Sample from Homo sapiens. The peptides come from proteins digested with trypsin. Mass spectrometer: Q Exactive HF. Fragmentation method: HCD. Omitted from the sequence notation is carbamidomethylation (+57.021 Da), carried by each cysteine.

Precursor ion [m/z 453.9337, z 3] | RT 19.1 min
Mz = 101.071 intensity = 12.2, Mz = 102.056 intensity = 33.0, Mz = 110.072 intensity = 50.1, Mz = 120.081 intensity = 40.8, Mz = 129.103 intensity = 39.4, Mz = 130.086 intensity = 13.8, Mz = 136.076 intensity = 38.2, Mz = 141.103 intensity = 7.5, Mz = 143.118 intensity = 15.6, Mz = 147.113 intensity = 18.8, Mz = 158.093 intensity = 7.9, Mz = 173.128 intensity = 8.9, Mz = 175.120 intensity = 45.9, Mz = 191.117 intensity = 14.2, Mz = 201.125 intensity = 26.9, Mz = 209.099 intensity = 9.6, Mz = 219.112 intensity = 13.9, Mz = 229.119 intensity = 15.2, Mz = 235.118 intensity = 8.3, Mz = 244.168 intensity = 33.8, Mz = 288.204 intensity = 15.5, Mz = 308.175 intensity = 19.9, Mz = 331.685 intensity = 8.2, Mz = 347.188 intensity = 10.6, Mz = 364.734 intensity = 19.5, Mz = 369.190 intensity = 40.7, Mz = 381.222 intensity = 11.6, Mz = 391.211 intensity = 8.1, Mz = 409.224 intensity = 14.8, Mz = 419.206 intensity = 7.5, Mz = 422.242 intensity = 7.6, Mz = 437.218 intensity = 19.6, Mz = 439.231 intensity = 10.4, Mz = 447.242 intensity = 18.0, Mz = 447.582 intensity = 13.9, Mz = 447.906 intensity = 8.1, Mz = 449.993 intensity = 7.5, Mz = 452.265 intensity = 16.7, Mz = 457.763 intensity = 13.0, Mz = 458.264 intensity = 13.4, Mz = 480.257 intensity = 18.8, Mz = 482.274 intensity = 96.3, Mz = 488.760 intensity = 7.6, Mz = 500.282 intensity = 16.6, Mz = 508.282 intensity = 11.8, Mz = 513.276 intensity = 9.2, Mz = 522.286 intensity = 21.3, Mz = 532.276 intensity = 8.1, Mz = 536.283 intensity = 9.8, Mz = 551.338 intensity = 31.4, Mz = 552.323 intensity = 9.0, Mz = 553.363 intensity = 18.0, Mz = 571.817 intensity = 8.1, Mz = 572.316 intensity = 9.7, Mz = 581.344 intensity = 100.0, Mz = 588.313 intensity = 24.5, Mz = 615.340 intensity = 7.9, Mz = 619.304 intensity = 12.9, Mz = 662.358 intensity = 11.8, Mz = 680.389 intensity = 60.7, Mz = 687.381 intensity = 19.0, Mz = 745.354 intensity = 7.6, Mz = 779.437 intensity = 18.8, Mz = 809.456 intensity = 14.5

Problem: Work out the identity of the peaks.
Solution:
147.113 y1
244.168 y2
191.117 y3++
452.265 y4
551.338 y5
369.190 b3
482.274 b4
581.344 b5
809.456 b7
129.103 y1-H2O
130.086 y1-NH3
331.685 y6-H2O++
308.175 internal VAH
437.218 internal EVAH
102.056 immonium E
110.072 immonium H

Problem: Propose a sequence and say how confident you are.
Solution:
1) RPDLVVEVAHPK [high, 99%]

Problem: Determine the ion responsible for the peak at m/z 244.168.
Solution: The signal at m/z 244.168 is annotated y2: the last 2 residues (PK), charge 1+.

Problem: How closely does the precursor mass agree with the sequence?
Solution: m/z (calc) = 453.9296; error = +9.0 ppm.